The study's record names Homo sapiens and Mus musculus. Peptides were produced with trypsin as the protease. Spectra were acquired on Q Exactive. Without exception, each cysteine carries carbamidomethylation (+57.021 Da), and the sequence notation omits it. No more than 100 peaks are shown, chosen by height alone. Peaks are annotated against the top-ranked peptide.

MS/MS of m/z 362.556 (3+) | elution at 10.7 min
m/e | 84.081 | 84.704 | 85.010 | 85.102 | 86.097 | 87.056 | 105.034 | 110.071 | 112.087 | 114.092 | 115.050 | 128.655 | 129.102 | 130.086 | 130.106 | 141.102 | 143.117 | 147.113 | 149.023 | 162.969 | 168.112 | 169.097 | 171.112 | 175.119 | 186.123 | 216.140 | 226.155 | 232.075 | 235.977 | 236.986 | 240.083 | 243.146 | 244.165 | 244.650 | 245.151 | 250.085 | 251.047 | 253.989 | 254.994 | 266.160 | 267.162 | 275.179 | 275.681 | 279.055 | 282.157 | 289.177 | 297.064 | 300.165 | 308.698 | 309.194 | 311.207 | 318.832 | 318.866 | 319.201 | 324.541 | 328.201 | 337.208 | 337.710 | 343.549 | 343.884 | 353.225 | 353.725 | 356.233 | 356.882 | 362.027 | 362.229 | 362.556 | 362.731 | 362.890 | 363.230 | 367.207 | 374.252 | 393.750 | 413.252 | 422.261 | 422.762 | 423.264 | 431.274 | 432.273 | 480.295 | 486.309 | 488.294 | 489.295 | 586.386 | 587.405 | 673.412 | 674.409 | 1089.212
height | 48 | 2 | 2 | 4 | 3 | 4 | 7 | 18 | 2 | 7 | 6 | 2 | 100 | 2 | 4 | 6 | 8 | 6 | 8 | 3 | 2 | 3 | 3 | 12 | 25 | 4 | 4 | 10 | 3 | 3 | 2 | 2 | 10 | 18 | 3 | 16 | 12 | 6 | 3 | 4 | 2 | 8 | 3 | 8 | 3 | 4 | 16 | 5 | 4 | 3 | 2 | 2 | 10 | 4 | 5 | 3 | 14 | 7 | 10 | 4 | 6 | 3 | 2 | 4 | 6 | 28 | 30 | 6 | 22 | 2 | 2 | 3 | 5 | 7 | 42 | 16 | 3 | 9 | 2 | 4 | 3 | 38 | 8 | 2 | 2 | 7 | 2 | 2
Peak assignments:
mz,ion
175.12,y_1
374.25,y_3
431.27,y_4
216.14,y_4++
488.29,y_5
244.65,y_5++
308.70,y_6++
673.41,y_7
337.21,y_7++
393.75,y_8++
422.26,y_9++
486.31,y_10++
324.54,y_10+++
343.55,y_11+++
115.05,b_2
243.15,b_3
300.17,b_4
413.25,b_5
328.20,b_8++
282.16,b_4-H2O
87.06,a_2
356.88,prec-NH3+++
362.56,prec+++
84.08,immonium K-NH3
86.10,immonium L/I
112.09,immonium R-NH3
245.15,y_5++ 13C
337.71,y_7++ 13C
343.88,y_11+++ 13C
362.89,prec+++ 13C
422.76,y_9++ 13C
423.26,y_9++ 13C2
432.27,y_4 13C
489.30,y_5 13C
674.41,y_7 13C
Peptide matches: {"GGKGLGKGGAKR": "99%"}
Mods: none; Molecular formula: C45H84N18O13; Calculated mass: 1084.6465 Da; Explained intensity: 47%; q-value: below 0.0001; From protein: Histone H4 (H4C1, P62805); Residues: 7-18; Neutral mass: 1084.646 Da; Order not fixed by the main ion series: A10-K11